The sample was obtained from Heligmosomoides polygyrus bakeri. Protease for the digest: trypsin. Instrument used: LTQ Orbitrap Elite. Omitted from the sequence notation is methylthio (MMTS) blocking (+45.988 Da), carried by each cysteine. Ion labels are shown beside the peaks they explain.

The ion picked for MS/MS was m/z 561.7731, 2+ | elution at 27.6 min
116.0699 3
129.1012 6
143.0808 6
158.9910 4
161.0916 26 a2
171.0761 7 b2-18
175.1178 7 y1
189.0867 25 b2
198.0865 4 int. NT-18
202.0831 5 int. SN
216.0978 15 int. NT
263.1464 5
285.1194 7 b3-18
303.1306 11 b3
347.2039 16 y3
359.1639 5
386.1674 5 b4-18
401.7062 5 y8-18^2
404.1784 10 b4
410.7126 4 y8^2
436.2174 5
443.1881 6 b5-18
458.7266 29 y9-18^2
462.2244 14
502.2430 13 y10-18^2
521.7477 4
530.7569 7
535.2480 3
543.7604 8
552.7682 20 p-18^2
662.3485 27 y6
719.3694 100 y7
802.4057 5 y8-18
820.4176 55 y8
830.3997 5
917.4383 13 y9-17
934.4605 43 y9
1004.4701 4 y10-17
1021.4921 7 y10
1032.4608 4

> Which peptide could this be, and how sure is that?
TSNTGVTDTAR
How sure: 0.99

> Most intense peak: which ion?
For m/z 719.3694, the assignment is y7: the last 7 residues (GVTDTAR), charge 1+.